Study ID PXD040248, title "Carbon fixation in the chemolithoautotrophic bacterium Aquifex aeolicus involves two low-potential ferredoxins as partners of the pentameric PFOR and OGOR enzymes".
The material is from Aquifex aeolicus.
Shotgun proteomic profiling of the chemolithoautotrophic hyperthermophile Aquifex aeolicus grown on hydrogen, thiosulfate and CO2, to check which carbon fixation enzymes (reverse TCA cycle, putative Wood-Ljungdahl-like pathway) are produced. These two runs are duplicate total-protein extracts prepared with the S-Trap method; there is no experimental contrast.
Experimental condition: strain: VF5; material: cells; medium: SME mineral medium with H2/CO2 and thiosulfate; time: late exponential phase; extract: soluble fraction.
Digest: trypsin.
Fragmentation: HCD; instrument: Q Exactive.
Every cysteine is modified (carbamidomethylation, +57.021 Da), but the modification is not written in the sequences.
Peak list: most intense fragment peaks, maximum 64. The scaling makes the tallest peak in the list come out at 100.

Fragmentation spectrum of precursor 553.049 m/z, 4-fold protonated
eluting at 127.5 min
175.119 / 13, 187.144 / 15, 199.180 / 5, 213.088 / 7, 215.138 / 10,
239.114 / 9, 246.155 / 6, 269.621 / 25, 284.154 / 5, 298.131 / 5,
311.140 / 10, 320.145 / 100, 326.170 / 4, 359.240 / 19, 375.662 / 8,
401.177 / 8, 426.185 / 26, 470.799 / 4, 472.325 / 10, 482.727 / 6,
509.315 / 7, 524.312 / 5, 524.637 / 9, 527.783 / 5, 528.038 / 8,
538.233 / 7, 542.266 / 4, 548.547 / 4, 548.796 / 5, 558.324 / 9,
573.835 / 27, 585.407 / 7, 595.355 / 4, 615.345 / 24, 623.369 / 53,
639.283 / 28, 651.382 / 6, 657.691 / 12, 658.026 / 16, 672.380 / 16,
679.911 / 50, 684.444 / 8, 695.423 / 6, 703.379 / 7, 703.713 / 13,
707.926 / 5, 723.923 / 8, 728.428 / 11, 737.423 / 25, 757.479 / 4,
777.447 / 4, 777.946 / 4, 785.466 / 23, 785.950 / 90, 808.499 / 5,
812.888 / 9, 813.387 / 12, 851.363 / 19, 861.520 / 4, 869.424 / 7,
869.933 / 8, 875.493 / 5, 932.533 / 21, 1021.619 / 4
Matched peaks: 175.12 -> y1 | 246.16 -> y2 | 359.24 -> y3 | 472.33 -> y4 | 585.41 -> y5 | 861.52 -> y7 | 509.32 -> y8++ | 573.84 -> y9++ | 623.37 -> y10++ | 679.91 -> y11++ | 737.42 -> y12++ | 785.95 -> y13++ | 657.69 -> y16+++ | 703.38 -> y17+++ | 527.78 -> y17++++ | 239.11 -> b2 | 639.28 -> b5 | 320.15 -> b5++ | 851.36 -> b7 | 426.19 -> b7++ | 482.73 -> b8++ | 812.89 -> b13++ | 542.27 -> b13+++ | 869.42 -> b14++ | 311.14 -> b5-H2O++ | 548.55 -> parent-H2O++++ | 548.80 -> parent-NH3++++ | 213.09 -> internal DP | 326.17 -> internal PDL | 401.18 -> internal RED | 538.23 -> internal HRED | 528.04 -> y17++++ iso1 | 658.03 -> y16+++ iso1 | 703.71 -> y17+++ iso1 | 813.39 -> b13++ iso1 | 869.93 -> b14++ iso1
Possible peptides:
1. THREDPDLVERFELIIAR [confident, 99%]
Mods: none
Monoisotopic mass: 2208.1651 Da
Intensity explained: 71%
Bonds covered: 14 of 17
Order taken from the database: R3-D5, F12-E13